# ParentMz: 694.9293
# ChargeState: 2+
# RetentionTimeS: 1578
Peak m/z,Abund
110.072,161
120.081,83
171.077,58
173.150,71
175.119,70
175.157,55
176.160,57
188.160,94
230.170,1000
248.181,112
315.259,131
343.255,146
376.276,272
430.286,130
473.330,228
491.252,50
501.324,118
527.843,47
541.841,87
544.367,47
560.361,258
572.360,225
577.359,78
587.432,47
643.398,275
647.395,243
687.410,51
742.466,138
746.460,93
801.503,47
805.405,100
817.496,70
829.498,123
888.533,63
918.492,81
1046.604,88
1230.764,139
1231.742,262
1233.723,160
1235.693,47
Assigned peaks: y1 +K(tmt) 376.28, y3 +PS 560.36, y4 +S 647.40, y5 +V 746.46, y6 +A 817.50, y7 +A 888.53, y9 +SA 1046.60, b1 +(tmt)-L 343.26, b2 +S 430.29, b3 +A 501.32, b4 +A 572.36, b5 +A 643.40, b6 +V 742.47, b7 +S 829.50, a1 315.26, a3 473.33, a4 544.37, a7 801.50, cleaved tag 230.17
Assignment: (tmt)-LSAAAVSPSK(tmt) (prob. 99%)
Modified residues: a TMT 6/10/11-plex tag on the N-terminus and a TMT 6/10/11-plex tag on K10 | Formula: C56[13C]8H111N13[15N]2O18 | Precursor mass error: -0.0 ppm | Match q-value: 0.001 | Organism: Homo sapiens | Neutral mass: 1387.844 Da

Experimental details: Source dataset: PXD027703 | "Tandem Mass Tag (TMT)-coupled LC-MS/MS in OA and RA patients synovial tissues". Species of origin: Homo sapiens. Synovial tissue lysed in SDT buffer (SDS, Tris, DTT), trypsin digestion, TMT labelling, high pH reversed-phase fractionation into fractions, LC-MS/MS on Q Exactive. The sample: run type: fraction series; material: synovial tissue; mixed groups: rheumatoid arthritis pools and osteoarthritis pools; extract: high pH reversed-phase peptide fraction. Cleavage enzyme: trypsin. Measured on Q Exactive (HCD).